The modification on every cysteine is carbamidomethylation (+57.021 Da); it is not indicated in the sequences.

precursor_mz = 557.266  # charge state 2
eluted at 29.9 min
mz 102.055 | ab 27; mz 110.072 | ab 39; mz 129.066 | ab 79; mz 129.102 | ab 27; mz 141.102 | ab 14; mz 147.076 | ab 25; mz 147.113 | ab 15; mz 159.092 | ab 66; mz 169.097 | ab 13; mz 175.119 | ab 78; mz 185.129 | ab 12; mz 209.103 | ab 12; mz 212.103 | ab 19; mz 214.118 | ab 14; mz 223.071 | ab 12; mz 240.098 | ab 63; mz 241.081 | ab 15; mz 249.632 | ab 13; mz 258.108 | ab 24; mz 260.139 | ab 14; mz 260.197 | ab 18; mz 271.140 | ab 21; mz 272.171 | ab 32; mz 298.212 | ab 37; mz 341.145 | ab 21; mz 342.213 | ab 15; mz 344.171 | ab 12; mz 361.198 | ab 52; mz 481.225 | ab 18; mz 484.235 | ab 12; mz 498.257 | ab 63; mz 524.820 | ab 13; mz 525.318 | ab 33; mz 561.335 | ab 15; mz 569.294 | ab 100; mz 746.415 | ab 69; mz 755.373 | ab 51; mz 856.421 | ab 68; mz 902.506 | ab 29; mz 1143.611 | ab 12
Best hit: EQTWAHWR
Confidence in the match: almost certain
Molecular formula: C51H68N16O13
Backbone bonds with an ion: 6 of 7
Source protein: Uncharacterized protein (CHLRE_03g200950v5, A8IXN7)
Residues: 114-121
Species: Chlamydomonas reinhardtii
Measured neutral mass: 1112.517 Da
Identified fragments:
| m/z | ion |
|---|---|
| 102.055 | a1 |
| 110.072 | Imm-H |
| 159.092 | Imm-W |
| 175.119 | y1 |
| 209.103 | int. AH |
| 240.098 | b2-H2O |
| 241.081 | b2-NH3 |
| 258.108 | b2 |
| 341.145 | b3-H2O |
| 344.171 | y2-NH3 |
| 361.198 | y2 |
| 484.235 | y7-NH3++ |
| 498.257 | y3 |
| 569.294 | y4 |
| 755.373 | y5 |
| 856.421 | y6 |

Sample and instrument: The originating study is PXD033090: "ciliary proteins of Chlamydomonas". Sample species: Chlamydomonas reinhardtii. Experimental condition: strain: 21gr (CC-1690, mt+); genotype: wild type; material: cilia. The digestion used trypsin. Acquired on Q Exactive HF with HCD.